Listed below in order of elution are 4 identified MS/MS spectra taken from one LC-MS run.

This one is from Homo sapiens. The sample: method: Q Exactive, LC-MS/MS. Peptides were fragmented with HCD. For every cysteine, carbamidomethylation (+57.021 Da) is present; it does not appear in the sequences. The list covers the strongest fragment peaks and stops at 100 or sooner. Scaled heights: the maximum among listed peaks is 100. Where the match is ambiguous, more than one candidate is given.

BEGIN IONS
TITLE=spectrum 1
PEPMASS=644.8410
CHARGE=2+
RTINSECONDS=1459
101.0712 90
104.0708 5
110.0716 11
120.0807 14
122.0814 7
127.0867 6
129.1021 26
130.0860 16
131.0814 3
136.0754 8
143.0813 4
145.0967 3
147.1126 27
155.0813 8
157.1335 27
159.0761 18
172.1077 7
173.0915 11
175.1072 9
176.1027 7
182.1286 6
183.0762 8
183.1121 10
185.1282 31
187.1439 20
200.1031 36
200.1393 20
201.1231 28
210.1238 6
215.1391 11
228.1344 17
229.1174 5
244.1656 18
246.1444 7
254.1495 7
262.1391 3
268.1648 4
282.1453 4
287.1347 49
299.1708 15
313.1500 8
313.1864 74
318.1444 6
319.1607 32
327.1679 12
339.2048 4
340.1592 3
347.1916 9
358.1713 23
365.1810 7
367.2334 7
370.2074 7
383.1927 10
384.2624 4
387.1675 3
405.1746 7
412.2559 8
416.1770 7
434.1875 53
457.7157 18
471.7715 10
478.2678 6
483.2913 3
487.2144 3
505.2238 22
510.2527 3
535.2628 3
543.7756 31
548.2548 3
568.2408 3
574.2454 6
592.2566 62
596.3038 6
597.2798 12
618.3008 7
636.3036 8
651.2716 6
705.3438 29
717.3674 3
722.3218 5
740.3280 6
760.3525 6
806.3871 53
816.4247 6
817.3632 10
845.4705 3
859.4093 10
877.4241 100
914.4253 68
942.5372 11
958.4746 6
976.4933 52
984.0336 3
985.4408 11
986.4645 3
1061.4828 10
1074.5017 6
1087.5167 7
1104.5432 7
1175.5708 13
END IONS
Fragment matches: 101.0712 (imm Q) | 129.1021 (y1-H2O) | 130.0860 (y1-NH3) | 131.0814 (internal SA-CO) | 145.0967 (internal AT-CO) | 147.1126 (y1) | 155.0813 (internal AT-H2O) | 157.1335 (a2) | 159.0761 (internal SA) | 172.1077 (internal AQ-CO) | 173.0915 (internal AT) | 183.1121 (internal IS-H2O) | 185.1282 (b2) | 187.1439 (internal TI-CO) | 200.1031 (internal AQ) | 200.1393 (internal QV-CO) | 201.1231 (internal IS) | 215.1391 (internal TI) | 228.1344 (internal QV) | 262.1391 (y2) | 299.1708 (internal AQV) | 313.1864 (b3) | 319.1607 (y3) | 370.2074 (internal AQVA) | 384.2624 (a4) | 412.2559 (b4) | 416.1770 (y4-H2O) | 434.1875 (y4) | 483.2913 (b5) | 487.2144 (y5-H2O) | 505.2238 (y5) | 543.7756 (y11-H2O++) | 574.2454 (y6-H2O) | 592.2566 (y6) | 705.3438 (y7) | 806.3871 (y8) | 859.4093 (y9-H2O) | 877.4241 (y9) | 958.4746 (y10-H2O) | 976.4933 (y10) | 1087.5167 (y11-NH3) | 1104.5432 (y11)
Best match: IAQVATISAN[Deamidated]GDK, 0.99

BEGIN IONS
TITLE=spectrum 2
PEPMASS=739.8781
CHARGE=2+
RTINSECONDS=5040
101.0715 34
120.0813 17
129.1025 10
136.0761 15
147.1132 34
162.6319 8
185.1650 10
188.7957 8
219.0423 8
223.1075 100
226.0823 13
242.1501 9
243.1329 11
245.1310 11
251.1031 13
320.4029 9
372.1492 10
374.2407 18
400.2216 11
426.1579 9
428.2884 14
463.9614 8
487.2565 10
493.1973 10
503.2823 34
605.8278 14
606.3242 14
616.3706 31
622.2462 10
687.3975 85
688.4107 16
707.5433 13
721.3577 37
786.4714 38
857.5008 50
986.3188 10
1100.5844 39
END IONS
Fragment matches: 101.0715 (imm Q) | 129.1025 (y1-H2O) | 136.0761 (imm Y) | 147.1132 (y1) | 223.1075 (a2) | 242.1501 (internal AVA) | 243.1329 (internal IE) | 251.1031 (b2) | 372.1492 (internal QNE) | 374.2407 (y3) | 493.1973 (b4) | 503.2823 (y4) | 605.8278 (y11-H2O++) | 606.3242 (y11-NH3++) | 616.3706 (y5) | 622.2462 (b5) | 687.3975 (y6) | 786.4714 (y7) | 857.5008 (y8) | 1100.5844 (y10)
Best match: SYQNEAVAIENIK, 0.99

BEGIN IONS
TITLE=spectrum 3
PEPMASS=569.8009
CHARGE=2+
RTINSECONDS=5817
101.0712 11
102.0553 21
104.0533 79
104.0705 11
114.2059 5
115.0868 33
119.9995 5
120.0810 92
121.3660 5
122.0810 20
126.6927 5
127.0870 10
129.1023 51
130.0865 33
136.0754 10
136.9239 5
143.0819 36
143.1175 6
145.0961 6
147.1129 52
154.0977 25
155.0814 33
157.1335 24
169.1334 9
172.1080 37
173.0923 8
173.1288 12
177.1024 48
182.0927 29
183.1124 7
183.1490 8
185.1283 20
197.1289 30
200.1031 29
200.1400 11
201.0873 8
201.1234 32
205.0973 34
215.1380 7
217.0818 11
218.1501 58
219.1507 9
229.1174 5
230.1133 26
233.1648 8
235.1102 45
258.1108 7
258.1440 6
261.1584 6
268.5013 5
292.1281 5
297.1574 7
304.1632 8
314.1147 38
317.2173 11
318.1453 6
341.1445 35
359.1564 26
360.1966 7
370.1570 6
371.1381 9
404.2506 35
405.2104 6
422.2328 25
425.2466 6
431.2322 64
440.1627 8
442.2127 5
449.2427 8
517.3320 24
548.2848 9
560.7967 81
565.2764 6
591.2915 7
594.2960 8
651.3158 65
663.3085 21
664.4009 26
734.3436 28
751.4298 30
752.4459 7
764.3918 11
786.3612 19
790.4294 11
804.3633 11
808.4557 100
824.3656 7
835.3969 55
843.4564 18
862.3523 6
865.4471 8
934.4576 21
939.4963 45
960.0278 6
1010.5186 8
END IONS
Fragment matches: 101.0712 (a1) | 104.0533 (imm M) | 120.0810 (imm F) | 129.1023 (y1-H2O) | 130.0865 (y1-NH3) | 147.1129 (y1) | 172.1080 (a2) | 182.0927 (b2-H2O) | 200.1031 (b2) | 200.1400 (y2-H2O) | 201.1234 (y2-NH3) | 218.1501 (y2) | 219.1507 (y2 13C) | 233.1648 (internal FL-CO) | 258.1440 (internal SVA) | 261.1584 (internal FL) | 292.1281 (internal GSF) | 314.1147 (b3-NH3) | 317.2173 (y3) | 370.1570 (b4-H2O) | 371.1381 (b4-NH3) | 404.2506 (y4) | 405.2104 (internal GSFL) | 517.3320 (y5) | 560.7967 (parent-H2O++) | 664.4009 (y6) | 751.4298 (y7) | 804.3633 (b8-H2O) | 808.4557 (y8) | 939.4963 (y9)
Best match: QAMGSFLSVAK, 0.99

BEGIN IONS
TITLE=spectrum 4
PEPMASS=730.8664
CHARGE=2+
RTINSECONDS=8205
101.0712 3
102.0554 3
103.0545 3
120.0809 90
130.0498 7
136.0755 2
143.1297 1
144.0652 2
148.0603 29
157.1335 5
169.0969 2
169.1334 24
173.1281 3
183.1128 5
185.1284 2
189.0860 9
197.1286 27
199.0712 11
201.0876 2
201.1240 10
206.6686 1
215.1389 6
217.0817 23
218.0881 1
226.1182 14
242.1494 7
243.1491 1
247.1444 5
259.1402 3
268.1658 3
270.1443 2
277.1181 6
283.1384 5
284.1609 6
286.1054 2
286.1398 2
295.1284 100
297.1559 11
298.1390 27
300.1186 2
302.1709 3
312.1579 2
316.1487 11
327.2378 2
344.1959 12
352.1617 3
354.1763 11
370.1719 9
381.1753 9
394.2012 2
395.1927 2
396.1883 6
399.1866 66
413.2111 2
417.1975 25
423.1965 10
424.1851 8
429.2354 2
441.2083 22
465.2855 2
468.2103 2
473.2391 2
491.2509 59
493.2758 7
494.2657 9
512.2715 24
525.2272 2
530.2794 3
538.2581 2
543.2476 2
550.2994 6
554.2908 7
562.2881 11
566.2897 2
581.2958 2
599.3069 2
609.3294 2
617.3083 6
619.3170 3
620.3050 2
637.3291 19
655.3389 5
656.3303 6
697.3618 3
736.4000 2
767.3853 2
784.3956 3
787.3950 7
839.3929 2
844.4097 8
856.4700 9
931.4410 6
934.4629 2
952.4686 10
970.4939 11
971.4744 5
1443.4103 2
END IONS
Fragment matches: 101.0712 (imm Q) | 102.0554 (imm E) | 120.0809 (imm F) | 130.0498 (y1-H2O) | 148.0603 (y1) | 169.0969 (internal AP) | 169.1334 (internal PV-CO) | 173.1281 (internal TV-CO) | 183.1128 (internal TV-H2O) | 189.0860 (a2) | 197.1286 (internal PV) | 199.0712 (b2-H2O) | 201.1240 (internal TV) | 215.1389 (internal TI) | 217.0817 (b2) | 226.1182 (internal PQ) | 247.1444 (internal VF) | 268.1658 (internal APV) | 277.1181 (y2-H2O) | 283.1384 (internal GPQ) | 284.1609 (internal TVT-H2O) | 295.1284 (y2) | 297.1559 (internal PQA) | 298.1390 (b3-H2O) | 302.1709 (internal TVT) | 316.1487 (b3) | 344.1959 (internal PVF) | 354.1763 (internal GPQA) | 370.1719 (internal SGPQ) | 394.2012 (y3) | 399.1866 (b4-H2O) | 417.1975 (b4) | 473.2391 (y4-H2O) | 491.2509 (y4) | 493.2758 (internal PQAPV) | 512.2715 (b5-H2O) | 530.2794 (b5) | 562.2881 (y5) | 599.3069 (b6-H2O) | 617.3083 (b6) | 656.3303 (b7-H2O) | 787.3950 (y7) | 844.4097 (y8) | 931.4410 (y9) | 952.4686 (b10-H2O) | 970.4939 (b10)
Best match: DTVTISGPQAPVFE, 0.99